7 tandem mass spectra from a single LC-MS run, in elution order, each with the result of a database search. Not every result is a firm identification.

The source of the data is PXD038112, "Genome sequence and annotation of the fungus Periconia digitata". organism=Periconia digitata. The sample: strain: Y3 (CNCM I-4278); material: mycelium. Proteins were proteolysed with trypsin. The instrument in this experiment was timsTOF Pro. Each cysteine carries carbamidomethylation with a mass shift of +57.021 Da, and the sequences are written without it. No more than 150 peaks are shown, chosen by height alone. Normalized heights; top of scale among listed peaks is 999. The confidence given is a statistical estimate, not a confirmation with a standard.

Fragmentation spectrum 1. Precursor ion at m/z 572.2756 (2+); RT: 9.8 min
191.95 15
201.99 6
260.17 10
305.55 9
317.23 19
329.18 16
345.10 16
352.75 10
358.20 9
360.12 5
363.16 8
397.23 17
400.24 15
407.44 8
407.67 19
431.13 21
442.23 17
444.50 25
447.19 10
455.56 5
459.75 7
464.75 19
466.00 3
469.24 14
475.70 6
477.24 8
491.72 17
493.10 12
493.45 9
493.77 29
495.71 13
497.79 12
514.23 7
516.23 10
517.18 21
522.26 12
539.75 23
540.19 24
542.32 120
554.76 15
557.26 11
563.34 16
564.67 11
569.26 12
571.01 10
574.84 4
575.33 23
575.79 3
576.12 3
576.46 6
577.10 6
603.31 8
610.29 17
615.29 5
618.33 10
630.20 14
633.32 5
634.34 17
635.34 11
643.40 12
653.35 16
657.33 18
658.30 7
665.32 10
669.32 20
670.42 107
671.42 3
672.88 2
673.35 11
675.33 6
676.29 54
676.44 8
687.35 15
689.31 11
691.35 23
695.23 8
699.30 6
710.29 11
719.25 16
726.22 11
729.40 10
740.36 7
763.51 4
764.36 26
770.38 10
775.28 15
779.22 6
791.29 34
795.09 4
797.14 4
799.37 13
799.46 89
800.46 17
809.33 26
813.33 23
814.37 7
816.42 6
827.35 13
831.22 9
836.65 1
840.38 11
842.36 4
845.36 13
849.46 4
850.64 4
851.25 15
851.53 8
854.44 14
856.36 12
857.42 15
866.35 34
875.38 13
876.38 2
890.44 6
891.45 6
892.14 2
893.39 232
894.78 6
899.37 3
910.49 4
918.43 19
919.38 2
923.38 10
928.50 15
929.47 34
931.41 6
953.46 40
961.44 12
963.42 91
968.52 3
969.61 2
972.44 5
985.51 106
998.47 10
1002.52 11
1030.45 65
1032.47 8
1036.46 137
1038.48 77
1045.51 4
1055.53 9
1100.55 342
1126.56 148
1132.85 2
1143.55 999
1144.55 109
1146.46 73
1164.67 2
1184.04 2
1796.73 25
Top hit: LHEMVETER (prob. 0.40)
Labelled peaks: [(633.32, "y5"), (764.36, "y6"), (840.38, "b7"), (875.38, "y7-H2O"), (876.38, "y7-H2O 13C"), (893.39, "y7"), (1030.45, "y8"), (1143.55, "precursor"), (1144.55, "precursor 13C")]

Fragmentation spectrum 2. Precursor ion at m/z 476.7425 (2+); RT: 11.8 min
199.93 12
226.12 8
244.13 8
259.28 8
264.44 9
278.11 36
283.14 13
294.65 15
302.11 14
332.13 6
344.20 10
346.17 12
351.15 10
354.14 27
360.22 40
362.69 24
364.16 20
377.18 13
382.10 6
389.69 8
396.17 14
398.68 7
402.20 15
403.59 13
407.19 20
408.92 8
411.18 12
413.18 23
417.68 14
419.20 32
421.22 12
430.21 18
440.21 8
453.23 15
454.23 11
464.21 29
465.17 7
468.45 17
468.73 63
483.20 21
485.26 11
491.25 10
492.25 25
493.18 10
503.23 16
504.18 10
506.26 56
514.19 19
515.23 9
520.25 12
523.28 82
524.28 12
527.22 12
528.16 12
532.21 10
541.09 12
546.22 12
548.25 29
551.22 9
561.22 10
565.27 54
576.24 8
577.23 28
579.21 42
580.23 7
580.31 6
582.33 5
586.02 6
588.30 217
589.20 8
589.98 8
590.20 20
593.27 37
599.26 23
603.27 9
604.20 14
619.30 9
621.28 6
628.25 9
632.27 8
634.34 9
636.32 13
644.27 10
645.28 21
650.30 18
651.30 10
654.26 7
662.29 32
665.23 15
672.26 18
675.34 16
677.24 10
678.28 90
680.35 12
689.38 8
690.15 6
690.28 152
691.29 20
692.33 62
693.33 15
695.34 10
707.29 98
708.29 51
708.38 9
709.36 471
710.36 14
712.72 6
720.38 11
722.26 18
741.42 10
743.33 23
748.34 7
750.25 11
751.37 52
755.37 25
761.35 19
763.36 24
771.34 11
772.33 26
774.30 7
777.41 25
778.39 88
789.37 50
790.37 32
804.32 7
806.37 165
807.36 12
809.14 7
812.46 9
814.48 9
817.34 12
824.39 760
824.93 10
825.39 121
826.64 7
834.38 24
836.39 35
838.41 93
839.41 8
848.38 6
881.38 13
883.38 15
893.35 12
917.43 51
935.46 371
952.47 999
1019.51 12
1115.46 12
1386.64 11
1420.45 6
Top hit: KDWYNVK (prob. 0.85)
Labelled peaks: [(244.13, "b2"), (360.22, "y3"), (377.18, "internal-YNV"), (402.20, "a3"), (413.18, "b3-NH3"), (430.21, "b3"), (465.17, "internal-DWY"), (506.26, "y4-NH3"), (523.28, "y4"), (524.28, "y4 13C"), (565.27, "a4"), (576.24, "b4-NH3"), (579.21, "internal-DWYN"), (593.27, "b4"), (690.28, "b5-NH3"), (691.29, "b5-NH3 13C"), (692.33, "y5-NH3"), (693.33, "y5-NH3 13C"), (709.36, "y5"), (710.36, "y5 13C"), (778.39, "a6"), (806.37, "b6"), (807.36, "y6-NH3"), (824.39, "y6"), (825.39, "y6 13C"), (952.47, "precursor")]

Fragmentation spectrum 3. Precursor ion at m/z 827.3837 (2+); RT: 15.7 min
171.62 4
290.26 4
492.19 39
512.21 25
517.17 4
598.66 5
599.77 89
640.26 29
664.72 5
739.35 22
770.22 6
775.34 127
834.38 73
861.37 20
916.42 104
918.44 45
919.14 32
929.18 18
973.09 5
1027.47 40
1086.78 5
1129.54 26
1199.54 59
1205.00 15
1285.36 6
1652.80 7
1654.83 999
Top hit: not identified

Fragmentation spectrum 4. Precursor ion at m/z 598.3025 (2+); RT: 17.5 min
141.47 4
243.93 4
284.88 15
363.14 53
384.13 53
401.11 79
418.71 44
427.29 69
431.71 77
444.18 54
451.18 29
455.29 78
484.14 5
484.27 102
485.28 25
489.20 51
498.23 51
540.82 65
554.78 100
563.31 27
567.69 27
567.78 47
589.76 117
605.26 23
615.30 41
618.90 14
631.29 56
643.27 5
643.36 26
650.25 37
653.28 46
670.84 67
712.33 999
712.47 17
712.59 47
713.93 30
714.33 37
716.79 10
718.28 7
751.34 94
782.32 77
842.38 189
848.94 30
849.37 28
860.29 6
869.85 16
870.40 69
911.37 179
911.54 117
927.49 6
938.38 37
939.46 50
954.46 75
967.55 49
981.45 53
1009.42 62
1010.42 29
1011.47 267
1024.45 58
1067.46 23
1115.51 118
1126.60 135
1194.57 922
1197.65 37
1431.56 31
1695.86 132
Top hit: ALGLEPGPNGDR (prob. 0.30)
Labelled peaks: [(444.18, "y4-NH3"), (484.27, "b5"), (485.28, "b5 13C"), (563.31, "b6-H2O"), (712.33, "y7"), (954.46, "y9"), (1011.47, "y10")]

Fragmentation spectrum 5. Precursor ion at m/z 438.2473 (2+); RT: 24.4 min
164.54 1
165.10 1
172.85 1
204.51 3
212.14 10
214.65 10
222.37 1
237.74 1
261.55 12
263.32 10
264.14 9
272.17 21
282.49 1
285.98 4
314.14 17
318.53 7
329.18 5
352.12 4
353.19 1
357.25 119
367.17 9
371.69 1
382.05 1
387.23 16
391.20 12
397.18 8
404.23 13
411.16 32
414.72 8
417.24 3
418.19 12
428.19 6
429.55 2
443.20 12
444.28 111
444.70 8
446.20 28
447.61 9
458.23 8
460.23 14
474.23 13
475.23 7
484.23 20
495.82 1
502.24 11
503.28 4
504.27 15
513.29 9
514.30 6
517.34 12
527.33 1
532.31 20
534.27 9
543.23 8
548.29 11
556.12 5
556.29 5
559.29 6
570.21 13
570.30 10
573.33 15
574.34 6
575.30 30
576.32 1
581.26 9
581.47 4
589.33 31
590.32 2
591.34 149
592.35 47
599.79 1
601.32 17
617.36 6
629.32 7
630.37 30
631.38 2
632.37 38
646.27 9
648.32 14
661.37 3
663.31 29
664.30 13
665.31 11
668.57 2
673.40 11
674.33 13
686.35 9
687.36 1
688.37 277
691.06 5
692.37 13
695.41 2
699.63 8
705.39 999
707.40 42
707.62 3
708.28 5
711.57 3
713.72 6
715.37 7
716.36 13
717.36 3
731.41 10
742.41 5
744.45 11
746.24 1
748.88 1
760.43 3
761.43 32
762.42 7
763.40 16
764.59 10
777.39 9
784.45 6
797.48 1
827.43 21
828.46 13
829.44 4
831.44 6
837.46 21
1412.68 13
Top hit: GINFSPIK (prob. 0.75)
Labelled peaks: [(357.25, "y3"), (444.28, "y4"), (446.20, "internal-NFSP"), (502.24, "b5-NH3"), (573.33, "y5-H2O"), (574.34, "y5-H2O 13C"), (591.34, "y5"), (688.37, "y6-NH3"), (705.39, "y6")]

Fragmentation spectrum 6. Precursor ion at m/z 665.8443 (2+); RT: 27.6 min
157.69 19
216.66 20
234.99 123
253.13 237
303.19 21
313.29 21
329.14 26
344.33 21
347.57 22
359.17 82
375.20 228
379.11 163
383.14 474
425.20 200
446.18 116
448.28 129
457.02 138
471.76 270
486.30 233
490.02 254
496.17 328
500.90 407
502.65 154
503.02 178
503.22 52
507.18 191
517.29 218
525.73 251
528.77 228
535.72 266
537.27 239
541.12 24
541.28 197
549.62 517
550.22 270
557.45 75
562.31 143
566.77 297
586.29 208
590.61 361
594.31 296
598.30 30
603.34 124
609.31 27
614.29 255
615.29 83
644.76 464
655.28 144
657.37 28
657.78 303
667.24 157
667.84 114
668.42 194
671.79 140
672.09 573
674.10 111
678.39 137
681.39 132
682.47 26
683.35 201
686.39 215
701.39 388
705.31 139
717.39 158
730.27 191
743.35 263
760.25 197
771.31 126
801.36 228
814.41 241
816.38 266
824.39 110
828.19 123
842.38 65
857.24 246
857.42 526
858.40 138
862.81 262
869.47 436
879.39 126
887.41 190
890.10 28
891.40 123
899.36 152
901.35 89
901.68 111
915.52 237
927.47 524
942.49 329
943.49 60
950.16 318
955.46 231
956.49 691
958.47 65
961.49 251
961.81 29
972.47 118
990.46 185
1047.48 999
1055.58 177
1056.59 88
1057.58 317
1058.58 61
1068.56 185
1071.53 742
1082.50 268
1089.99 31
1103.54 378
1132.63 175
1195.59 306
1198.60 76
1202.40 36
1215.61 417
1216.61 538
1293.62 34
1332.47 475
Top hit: no peptide assigned

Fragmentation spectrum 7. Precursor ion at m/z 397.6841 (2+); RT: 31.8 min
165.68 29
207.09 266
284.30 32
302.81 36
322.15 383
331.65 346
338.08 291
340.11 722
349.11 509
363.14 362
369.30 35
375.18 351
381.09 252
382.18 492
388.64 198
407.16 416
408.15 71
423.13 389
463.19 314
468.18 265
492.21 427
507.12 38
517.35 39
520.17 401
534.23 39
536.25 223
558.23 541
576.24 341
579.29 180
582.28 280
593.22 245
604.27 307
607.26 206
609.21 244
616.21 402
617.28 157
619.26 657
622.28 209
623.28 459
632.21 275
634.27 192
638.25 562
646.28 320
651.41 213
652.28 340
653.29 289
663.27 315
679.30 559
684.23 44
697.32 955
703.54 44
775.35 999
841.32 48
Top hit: none found